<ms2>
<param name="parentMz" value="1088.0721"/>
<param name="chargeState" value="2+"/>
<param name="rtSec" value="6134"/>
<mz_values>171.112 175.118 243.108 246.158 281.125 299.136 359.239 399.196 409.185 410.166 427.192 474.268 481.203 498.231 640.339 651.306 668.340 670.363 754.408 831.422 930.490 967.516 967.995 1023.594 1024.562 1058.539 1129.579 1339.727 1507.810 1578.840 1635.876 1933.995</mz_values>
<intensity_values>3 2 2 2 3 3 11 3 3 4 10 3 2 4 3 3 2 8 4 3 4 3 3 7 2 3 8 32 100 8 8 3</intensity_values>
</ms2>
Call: AVAPSNGAPAPLAQVEEVDIAR
Confidence: high, 99%
Mass error: -1.6 ppm
Explained intensity: 89%
Cleavages seen: 14 of 21
Protein match: Low-CO2 inducible protein LCIC (LciC, Q75NZ1)
Position in protein: 51-72
Observed mass: 2174.130 Da
Matched peaks:
171.112 b2
175.118 y1
243.108 int(NGA)
246.158 y2
281.125 int(PSN-H2O)
299.136 int(PSN)
359.239 y3
427.192 int(PSNGA)
474.268 y4
640.339 a8
651.306 b8-NH3
668.340 b8
670.363 y12++
754.408 y14++
831.422 y7
930.490 y8
967.516 y19++
1058.539 y9
1129.579 y10
1339.727 y12
1507.810 y14
1578.840 y15
1635.876 y16
1933.995 y19

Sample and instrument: The sample analysed here came from Chlamydomonas reinhardtii. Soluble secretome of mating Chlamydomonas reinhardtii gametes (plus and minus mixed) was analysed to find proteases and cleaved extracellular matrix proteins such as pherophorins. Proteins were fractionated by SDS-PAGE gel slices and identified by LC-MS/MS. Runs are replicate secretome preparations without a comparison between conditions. Soluble mating secretome separated by SDS-PAGE, gel slices in-gel digested with trypsin; nanoUPLC C18 reversed-phase, 3-35% acetonitrile gradient, Orbitrap Fusion DDA; Mascot search. The sample: material: soluble secretome of mating gametes; extract: SDS-PAGE gel slice, tryptic digest. Peptides were produced with trypsin as the protease. The mass spectrometer used for acquisition was Orbitrap Fusion.